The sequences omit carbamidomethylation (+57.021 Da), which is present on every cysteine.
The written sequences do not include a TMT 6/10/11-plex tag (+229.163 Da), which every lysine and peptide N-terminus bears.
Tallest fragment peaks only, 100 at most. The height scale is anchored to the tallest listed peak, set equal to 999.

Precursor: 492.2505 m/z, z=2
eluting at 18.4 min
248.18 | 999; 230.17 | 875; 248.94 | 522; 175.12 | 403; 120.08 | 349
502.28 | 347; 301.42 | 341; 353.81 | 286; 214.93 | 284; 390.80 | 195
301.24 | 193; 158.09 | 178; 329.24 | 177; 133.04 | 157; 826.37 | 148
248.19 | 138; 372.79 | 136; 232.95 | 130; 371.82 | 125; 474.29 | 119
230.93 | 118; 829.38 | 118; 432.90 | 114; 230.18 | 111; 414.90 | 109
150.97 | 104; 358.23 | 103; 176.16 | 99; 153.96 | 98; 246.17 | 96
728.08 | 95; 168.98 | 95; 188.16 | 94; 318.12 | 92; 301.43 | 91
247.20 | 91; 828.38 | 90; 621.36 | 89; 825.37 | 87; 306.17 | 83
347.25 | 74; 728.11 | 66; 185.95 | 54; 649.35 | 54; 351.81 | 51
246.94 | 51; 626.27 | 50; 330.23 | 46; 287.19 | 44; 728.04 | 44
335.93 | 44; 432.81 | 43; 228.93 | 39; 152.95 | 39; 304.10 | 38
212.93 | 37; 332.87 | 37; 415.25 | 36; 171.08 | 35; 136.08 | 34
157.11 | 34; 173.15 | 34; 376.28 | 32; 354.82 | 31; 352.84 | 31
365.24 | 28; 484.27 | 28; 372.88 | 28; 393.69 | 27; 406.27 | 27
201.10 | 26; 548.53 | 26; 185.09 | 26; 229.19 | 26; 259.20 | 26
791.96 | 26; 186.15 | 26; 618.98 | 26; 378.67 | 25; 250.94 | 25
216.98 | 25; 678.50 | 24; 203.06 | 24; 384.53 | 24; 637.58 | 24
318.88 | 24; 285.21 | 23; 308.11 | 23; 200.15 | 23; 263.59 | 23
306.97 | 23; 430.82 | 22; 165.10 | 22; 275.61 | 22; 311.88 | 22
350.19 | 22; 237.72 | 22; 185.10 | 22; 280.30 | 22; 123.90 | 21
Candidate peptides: {"AGGSCFR": "moderate", "AGGSFCR": "very low"}
These differ by one swap of neighbours.
Ion assignments (first sequence): imm F (120.08), imm C(cam) (133.04), y1-H2O (157.11), y1-NH3 (158.09), y1 (175.12), tag ion (230.17), a2 (330.23), b2 (358.23), b3 (415.25), a4 (474.29), b4-H2O (484.27), b4 (502.28), y5 (626.27)

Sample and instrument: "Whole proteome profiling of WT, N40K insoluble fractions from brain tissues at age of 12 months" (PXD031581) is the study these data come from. Source organism: Mus musculus. Protease: trypsin. Which instrument and fragmentation? Q Exactive HF and HCD.